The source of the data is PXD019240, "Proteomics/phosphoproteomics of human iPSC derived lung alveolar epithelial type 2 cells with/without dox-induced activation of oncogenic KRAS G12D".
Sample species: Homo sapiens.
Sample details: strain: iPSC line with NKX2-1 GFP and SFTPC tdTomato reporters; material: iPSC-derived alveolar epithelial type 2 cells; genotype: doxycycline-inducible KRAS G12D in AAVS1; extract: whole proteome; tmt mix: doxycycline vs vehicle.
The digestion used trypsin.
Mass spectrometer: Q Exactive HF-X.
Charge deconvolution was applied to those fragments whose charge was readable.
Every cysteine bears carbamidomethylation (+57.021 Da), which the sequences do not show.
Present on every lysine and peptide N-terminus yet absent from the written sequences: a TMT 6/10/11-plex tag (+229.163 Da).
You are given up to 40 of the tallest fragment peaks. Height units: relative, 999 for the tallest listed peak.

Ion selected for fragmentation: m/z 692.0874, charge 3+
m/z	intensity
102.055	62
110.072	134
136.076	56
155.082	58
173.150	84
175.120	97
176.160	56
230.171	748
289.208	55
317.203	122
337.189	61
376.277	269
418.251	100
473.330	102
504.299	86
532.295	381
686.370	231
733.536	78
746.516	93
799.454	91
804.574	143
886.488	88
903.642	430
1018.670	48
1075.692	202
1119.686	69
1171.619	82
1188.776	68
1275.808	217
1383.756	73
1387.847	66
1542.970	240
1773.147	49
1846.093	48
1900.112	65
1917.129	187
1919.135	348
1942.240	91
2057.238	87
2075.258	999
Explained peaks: 230.171 [tag ion], 903.642 [y_4+], 532.295 [b_3+], 376.277 [y_1+], 1542.970 [y_11+], 686.370 [b_5+], 1275.808 [y_8+], 1075.692 [y_6+], 804.574 [y_3+], 317.203 [b_1+], 418.251 [b_2+], 799.454 [b_6+], 886.488 [b_7+], 504.299 [a_3+], 1171.619 [b_10+], 733.536 [y_2+], 1188.776 [y_7+], 155.082 [internal PG], 289.208 [a_1+], 1018.670 [y_5+]
Assignment: STNPGISIGDVAKK, probability 0.99
Chemical formula: C83[13C]12H163N20[15N]3O27
Calculated mass: 2073.2402 Da
Bond coverage: 12 of 13
Protein: High mobility group protein B3 (HMGB3, O15347)
Position in protein: 113-126
Species: Homo sapiens
Observed mass: 2073.240 Da